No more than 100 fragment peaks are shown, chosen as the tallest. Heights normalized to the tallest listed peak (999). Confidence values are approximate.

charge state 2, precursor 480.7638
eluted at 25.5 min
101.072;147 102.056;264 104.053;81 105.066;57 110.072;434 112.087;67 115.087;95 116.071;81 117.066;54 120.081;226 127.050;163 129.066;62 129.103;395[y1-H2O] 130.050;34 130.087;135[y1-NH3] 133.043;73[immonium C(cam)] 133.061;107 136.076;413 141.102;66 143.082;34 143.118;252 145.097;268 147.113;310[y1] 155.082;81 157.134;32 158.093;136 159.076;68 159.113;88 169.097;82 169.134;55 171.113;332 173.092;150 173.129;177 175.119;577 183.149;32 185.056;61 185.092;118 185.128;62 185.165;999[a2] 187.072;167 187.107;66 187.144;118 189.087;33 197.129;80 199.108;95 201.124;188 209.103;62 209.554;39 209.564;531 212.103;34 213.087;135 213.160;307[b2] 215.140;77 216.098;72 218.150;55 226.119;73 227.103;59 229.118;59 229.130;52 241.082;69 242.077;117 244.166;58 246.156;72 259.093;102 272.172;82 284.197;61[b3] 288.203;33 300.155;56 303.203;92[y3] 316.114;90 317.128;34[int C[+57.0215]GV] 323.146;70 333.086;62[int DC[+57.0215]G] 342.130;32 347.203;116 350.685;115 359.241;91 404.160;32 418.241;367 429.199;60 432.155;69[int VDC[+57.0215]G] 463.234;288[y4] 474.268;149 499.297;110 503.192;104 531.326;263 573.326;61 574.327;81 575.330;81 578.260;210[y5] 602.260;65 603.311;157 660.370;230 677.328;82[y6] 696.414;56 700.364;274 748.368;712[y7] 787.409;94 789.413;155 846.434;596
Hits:
* IVAVDC[+57.0215]GVK [95%]
Mods: carbamidomethylation on C6 | Molecular formula: C41H73N11O13S | Theoretical neutral mass: 959.5110 Da | Precursor mass error: +2.1 ppm | Bonds covered: 6 of 8 | Order taken from the database: I1-V2, G7-V8

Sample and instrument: Source species: Macrostomum lignano. For digestion, trypsin was used. Fragmentation was carried out by HCD, with Q Exactive as the instrument.